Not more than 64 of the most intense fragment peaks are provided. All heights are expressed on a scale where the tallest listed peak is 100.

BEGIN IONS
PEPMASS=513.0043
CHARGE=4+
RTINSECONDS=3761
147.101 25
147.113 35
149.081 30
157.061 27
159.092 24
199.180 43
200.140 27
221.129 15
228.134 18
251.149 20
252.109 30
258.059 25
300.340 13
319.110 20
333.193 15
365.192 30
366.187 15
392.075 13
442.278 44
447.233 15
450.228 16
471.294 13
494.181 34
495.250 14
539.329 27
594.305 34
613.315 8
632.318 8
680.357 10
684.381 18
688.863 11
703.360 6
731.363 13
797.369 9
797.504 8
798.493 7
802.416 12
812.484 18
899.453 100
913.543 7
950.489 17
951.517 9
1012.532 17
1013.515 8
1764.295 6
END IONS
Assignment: NSDENILNHLPAHFNWK
Chance of being right: 99%
Modified residues: none; Chemical formula: C92H133N27O27; Calculated monoisotopic mass: 2047.9864 Da; Bonds covered: 10 of 16; Protein match: Glutamine-dependent NAD(+) synthetase, putative (PF3D7_0926700, Q8I2P2); Protein's organism: Plasmodium falciparum; Neutral mass: 2047.988 Da
Identified fragments:
y_7: 899.453
y_1: 147.113
y_4: 594.305
internal-LNH: 365.192
imm W: 159.092
y_8: 1012.532
y_7 2+: 450.228
y_5 2+: 366.187
y_2: 333.193
y_3: 447.233
y_5: 731.363
y_13 2+: 802.416
y_11 2+: 688.863
y_11-NH3 2+: 680.357
y_10 2+: 632.318

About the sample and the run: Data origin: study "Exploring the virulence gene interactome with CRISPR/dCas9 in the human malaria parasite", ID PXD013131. The sample comes from Plasmodium falciparum 3D7. The digest was prepared with trypsin. Mass spectrometer Q Exactive HF-X, fragmentation HCD.